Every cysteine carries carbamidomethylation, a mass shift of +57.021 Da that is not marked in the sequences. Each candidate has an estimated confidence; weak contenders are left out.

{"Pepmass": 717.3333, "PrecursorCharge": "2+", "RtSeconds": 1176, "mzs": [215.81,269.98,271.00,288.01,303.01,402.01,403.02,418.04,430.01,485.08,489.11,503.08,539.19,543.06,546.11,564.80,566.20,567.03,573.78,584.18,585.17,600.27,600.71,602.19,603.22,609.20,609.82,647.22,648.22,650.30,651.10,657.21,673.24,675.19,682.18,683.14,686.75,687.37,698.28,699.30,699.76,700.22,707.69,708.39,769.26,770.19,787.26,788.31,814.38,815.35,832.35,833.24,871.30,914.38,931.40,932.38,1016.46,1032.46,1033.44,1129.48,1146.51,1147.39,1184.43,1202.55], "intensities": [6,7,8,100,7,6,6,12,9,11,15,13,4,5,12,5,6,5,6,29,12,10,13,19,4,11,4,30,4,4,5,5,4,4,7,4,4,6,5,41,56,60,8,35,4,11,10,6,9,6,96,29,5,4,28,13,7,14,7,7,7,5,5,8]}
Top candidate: DTANTVNATQDAGR
Est. probability: 99%
Formula: C55H92N20O25
Calculated mass: 1432.6542 Da
Matched intensity: 71%
Cleavages seen: 10 of 13
Precursor neutral mass: 1432.652 Da
Fragment assignments: 288.01 is b3; 832.35 is y8; 699.30 is b7-NH3; 708.39 is p-H2O²⁺; 647.22 is y6; 584.18 is b6-H2O; 833.24 is y8+i; 931.40 is y9; 602.19 is b6; 1032.46 is y10; 503.08 is b5; 932.38 is y9+i; 546.11 is y5; 418.04 is y4; 770.19 is b8-NH3; 609.20 is y12²⁺; 485.08 is b5-H2O; 787.26 is b8; 600.27 is y12-H2O²⁺; 814.38 is y8-H2O; 1202.55 is b12; 271.00 is b3-NH3; 1129.48 is y11-NH3; 303.01 is y3; 269.98 is b3-H2O; 1146.51 is y11; 1033.44 is y10+i; 1016.46 is b10; 573.78 is y11²⁺; 788.31 is b8+i; 402.01 is b4; 1184.43 is b12-H2O; 698.28 is b7-H2O; 871.30 is b9-NH3; 1147.39 is y11+i; 914.38 is y9-NH3; 769.26 is b8-H2O; 648.22 is y6+i; 603.22 is b6+i

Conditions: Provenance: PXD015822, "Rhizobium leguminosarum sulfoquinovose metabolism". Sample origin: Rhizobium cf. leguminosarum. Protease used: trypsin. Instrument = LTQ Orbitrap Elite; fragmentation = CID. Fragment tolerance: 0.5 m/z.